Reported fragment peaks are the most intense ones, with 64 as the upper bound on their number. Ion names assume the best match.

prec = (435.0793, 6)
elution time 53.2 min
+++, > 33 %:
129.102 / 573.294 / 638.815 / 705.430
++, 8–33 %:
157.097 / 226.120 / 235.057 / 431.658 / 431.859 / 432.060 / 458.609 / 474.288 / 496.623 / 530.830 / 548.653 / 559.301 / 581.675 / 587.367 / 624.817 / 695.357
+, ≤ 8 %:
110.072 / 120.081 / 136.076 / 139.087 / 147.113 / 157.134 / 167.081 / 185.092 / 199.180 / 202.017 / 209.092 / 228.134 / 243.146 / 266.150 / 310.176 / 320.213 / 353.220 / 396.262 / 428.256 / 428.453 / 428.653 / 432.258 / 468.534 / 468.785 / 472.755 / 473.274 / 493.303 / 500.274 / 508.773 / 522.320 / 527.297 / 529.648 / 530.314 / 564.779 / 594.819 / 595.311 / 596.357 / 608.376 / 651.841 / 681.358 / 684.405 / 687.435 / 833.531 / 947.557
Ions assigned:
imm. F	120.08
a(2)	129.10
imm. Y	136.08
b(2)-H2O	139.09
y(1)	147.11
b(2)	157.10
b(3)-H2O	226.12
y(2)	310.18
y(6)(2+)	353.22
KPGL internal	396.26
y(8)(2+)	474.29
y(9)-NH3(2+)	522.32
RQLE internal	527.30
y(9)(2+)	530.83
y(10)(2+)	587.37
y(5)	608.38
y(6)	705.43
y(7)	833.53
Peptide: GVSNFNRRQLEMILNKPGLKYK
Confidence: 90%
Not ruled out: none close
Modifications: none
Formula: C116H193N35O31S
Explained intensity: 39%
Backbone bonds with an ion: 9 of 21
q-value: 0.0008

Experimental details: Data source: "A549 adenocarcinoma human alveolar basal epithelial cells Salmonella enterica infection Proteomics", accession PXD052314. Species listed for the study: Escherichia coli and Homo sapiens. A549 cells infected with Salmonella enterica; MAPP proteasome-peptide isolation, proteasome pull-down and whole-cell extract; trypsin digestion for shotgun; label-free LC-MS/MS on Orbitrap Exploris 480. Experimental condition: strain: A549; material: cells. The peptides went into the measurement without being digested by a protease. Measured on Orbitrap Exploris 480 (HCD).